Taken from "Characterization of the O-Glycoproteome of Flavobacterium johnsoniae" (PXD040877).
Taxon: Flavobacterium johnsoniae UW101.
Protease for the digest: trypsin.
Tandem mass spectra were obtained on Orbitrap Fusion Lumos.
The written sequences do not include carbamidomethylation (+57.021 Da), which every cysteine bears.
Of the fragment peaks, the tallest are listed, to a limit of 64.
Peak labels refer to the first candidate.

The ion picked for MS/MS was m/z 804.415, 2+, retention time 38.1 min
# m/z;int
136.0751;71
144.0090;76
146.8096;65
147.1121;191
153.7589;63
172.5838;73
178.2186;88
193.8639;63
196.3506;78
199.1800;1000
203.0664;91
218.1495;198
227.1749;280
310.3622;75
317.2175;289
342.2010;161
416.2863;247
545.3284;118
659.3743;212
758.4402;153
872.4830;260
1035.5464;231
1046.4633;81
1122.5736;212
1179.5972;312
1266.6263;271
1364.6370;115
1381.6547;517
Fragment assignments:
199.18	a2
1381.65	y13
1179.60	y11
317.22	y3
227.17	b2
1266.63	y12
872.48	y8
416.29	y4
1035.55	y9
1122.57	y10
659.37	y6
147.11	y1
342.20	b3
758.44	y7
545.33	y5
1364.64	y13-NH3
203.07	int DS
136.08	Imm-Y
Putative peptide: LLDSGSYNVNEVGLK (99%)
Chemical formula: C70H114N18O25; Theoretical neutral mass: 1606.8203 Da; Cleavages seen: 12 of 14; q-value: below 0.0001; Protein match: Transcriptional regulator, AraC family (Fjoh_0941, A5FLE2); Organism: Flavobacterium johnsoniae